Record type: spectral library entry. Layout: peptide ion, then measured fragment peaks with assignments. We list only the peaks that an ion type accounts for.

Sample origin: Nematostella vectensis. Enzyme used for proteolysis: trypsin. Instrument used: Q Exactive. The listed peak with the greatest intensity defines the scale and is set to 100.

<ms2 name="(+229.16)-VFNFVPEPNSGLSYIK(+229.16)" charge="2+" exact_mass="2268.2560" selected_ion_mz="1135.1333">
<mass_to_charge>120.080 136.075 199.107 212.102 227.101 230.169 262.117 299.133 301.242 329.237 356.154 376.274 409.185 438.196 448.309 469.238 476.304 489.357 556.270 562.352 590.346 652.419 709.419 737.414 739.452 808.487 819.457 836.481 852.534 909.555 996.587 1034.584 1062.576 1207.682 1336.722 1415.769 1433.775 1532.845</mass_to_charge>
<rel>5 3 2 7 7 93 10 5 35 55 3 55 6 2 5 5 25 23 2 9 66 15 48 100 23 20 3 70 5 8 8 3 11 37 2 2 36 4</rel>
<ann>"imm(F)" "imm(Y)" "internal PE-CO" "internal PN" "internal PE" "cleaved tag" "internal FN" "internal PNS" "a1+" "b1+" "internal PNSG" "y1+" "internal FNF" "internal PEPN" "a2+" "internal PNSGL" "b2+" "y2+" "internal PNSGLS" "a3+" "b3+" "y3+" "a4+" "b4+" "y4+" "a5+" "b5-NH3+" "b5+" "y5+" "y6+" "y7+" "a7+" "b7+" "y9+" "y10+" "y11-H2O+" "y11+" "y12+"</ann>
</ms2>
Confidence: confident, 99%